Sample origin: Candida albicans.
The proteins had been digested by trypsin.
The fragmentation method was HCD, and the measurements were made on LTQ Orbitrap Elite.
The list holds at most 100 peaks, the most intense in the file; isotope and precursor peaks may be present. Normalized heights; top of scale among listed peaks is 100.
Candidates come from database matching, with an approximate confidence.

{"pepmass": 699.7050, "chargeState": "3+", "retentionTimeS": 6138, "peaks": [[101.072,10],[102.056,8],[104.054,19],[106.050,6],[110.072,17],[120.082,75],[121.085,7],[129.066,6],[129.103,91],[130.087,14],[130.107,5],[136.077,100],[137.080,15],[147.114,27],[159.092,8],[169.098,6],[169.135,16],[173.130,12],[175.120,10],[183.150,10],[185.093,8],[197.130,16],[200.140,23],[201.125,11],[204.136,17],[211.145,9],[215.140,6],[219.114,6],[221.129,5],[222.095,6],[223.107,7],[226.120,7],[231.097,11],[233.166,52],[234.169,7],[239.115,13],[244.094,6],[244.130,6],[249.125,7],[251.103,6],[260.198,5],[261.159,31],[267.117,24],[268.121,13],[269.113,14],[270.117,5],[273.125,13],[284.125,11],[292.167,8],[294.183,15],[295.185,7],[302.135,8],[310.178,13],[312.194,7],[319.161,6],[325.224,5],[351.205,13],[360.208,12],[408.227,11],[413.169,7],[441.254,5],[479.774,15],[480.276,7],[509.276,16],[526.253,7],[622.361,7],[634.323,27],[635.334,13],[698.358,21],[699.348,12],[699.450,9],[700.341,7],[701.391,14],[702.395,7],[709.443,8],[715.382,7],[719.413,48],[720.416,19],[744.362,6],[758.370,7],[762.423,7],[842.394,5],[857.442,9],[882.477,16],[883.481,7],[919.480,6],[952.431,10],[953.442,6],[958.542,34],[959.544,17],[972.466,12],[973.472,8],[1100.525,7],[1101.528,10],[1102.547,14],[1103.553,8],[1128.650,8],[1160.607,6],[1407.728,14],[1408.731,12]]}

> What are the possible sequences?
  IFTEAKPADEIYPLTFNK - high

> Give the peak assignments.
E immonium 102.056, F immonium 120.082, F immonium iso1 121.085, y(1)-H2O 129.103, y(1)-NH3 130.087, y(1)-H2O iso1 130.107, Y immonium 136.077, Y immonium iso1 137.080, y(1) 147.114, a(2) 233.166, a(2) iso1 234.169, y(2)-NH3 244.130, b(2) 261.159, int PAD 284.125, int PLT-H2O 294.183, int PLT-H2O iso1 295.185, int TEA 302.135, int PLT 312.194, y(6)-H2O++ 351.205, y(6)++ 360.208, y(3) 408.227, int PADE 413.169, y(4) 509.276, int PADEI 526.253, y(5) 622.361, y(6) 719.413, y(6) iso1 720.416, y(7) 882.477, y(7) iso1 883.481, b(10) 1102.547, b(10) iso1 1103.553, y(12) 1407.728, y(12) iso1 1408.731